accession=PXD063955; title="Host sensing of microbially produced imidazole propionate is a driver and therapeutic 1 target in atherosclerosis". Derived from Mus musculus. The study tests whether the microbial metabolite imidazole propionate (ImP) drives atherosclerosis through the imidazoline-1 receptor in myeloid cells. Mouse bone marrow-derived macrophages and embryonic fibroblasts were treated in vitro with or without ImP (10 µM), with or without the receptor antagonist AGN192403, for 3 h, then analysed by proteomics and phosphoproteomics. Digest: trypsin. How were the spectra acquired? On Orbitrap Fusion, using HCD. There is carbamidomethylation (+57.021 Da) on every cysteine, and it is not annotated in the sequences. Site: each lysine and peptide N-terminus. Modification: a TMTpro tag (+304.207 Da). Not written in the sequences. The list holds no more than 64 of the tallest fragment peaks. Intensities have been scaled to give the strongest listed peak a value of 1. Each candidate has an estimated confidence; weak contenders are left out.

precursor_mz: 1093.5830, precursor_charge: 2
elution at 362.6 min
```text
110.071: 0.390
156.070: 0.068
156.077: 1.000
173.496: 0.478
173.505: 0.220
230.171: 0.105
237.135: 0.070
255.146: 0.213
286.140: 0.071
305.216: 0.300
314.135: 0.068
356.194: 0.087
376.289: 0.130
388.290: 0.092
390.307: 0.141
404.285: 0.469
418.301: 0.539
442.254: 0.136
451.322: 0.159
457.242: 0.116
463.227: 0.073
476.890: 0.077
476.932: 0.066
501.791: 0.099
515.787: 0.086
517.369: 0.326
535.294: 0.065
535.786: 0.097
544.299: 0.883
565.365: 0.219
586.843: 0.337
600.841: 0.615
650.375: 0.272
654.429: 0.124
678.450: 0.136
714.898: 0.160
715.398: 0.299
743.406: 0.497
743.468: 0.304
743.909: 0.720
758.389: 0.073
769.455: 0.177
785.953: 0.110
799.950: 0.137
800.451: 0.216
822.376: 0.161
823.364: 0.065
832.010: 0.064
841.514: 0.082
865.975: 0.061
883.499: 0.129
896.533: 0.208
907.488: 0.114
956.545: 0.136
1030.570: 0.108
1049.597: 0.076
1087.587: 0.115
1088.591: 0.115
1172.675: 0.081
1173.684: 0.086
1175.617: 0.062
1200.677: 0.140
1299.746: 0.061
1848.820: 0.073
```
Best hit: VIHDNFGIVEGLMTTVH [99%]
Modifications: only the fixed ones
Chemical formula: C92[13C]7H157N23[15N]2O28S
Calculated mass: 2185.1526 Da
Intensity explained: 55%
Neutral mass: 2185.151 Da
Cleavage: one end was not made by the enzyme
Order not shown by the fragments: none
Annotated peaks:
110.071  H immonium
156.077  y1
237.135  y2-H2O
255.146  y2
286.140  int. VEG
305.216  whole tag
356.194  y3
376.289  a1
404.285  b1
457.242  y4
517.369  b2
600.841  b8++
650.375  b9++
654.429  b3
714.898  b10++
743.406  b11++
743.909  b11++ M+1
758.389  y7
769.455  b4
799.950  b12++
800.451  b12++ M+1
883.499  b5
907.488  b14-NH3++
1030.570  b6
1087.587  b7
1088.591  b7 M+1
1172.675  a8
1173.684  a8 M+1
1200.677  b8
1299.746  b9